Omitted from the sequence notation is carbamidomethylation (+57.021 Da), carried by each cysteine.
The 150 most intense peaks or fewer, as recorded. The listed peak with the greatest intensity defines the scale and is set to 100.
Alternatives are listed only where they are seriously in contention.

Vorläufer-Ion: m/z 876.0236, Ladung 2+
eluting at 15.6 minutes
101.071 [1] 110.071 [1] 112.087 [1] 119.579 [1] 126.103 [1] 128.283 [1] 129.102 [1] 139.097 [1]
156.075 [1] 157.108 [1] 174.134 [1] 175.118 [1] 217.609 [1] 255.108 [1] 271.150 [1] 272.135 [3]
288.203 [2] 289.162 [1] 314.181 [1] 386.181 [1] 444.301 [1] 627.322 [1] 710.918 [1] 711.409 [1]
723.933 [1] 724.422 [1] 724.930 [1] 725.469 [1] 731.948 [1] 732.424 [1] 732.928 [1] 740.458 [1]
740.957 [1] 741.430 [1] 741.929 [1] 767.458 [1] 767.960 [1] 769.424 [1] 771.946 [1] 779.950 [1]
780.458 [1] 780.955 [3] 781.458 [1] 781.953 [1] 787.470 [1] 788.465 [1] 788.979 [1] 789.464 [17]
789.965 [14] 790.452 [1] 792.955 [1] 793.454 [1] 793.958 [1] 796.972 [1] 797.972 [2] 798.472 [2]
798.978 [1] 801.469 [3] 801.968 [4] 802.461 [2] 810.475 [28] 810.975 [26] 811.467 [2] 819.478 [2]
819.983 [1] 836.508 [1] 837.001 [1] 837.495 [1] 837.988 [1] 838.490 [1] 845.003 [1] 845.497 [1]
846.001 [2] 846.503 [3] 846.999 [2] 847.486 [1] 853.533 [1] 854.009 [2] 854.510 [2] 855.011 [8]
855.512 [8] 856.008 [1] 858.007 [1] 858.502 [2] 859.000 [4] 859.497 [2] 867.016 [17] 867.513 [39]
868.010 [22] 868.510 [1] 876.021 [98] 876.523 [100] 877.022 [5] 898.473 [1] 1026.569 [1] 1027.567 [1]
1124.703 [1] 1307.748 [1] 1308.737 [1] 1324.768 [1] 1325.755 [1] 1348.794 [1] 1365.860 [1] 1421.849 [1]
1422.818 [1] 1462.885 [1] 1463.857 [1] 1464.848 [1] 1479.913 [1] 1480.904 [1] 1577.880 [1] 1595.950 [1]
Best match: RDNIQGITKPAIRRL
Confidence: 0.90
Mods: none | Elemental formula: C75H135N27O21 | Theoretical neutral mass: 1750.0326 Da | Matched intensity: 85% | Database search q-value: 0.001 | Protein: Histone H4 (H4C1, P62805) | Position in protein: 24-38 | Species: Homo sapiens | Observed mass: 1750.033 Da
Interpreted peaks: precursor^2+i at 876.523, precursor^2 at 876.021, precursor-NH3^2 at 867.513, b14^2 at 810.475, b14^2+i at 810.975, precursor-NH3^2+i at 868.010, precursor-H2O^2 at 867.016, y14-NH3^2 at 789.464, y14-NH3^2+i at 789.965, precursor^2+2i at 877.022, b14-NH3^2 at 801.968, b14-H2O^2 at 801.469, b2 at 272.135, y14^2+i at 798.472, y2 at 288.203, y14^2 at 797.972, b13^2 at 732.424, y13^2+i at 740.957, y13^2 at 740.458, precursor-NH3^2+2i at 868.510, y13 at 1479.913, b13^2+i at 732.928, y13+i at 1480.904, b12 at 1307.748, y13-NH3 at 1462.885, b9 at 1026.569, b3 at 386.181, b5 at 627.322, b8 at 898.473, y14^2+2i at 798.978, b9+i at 1027.567, y13-NH3^2 at 731.948, imm. R-NH3 at 112.087, y12 at 1365.860, imm. Q at 101.071, y3 at 444.301, b2-NH3 at 255.108

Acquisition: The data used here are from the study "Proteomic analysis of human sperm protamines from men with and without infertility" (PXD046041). The sample was taken from Homo sapiens. Experimental condition: material: sperm; extract: acid-extracted protamines, gel bands of protamine 1 and 2. The enzyme used for digestion was chymotrypsin. The data come from Orbitrap Fusion Lumos.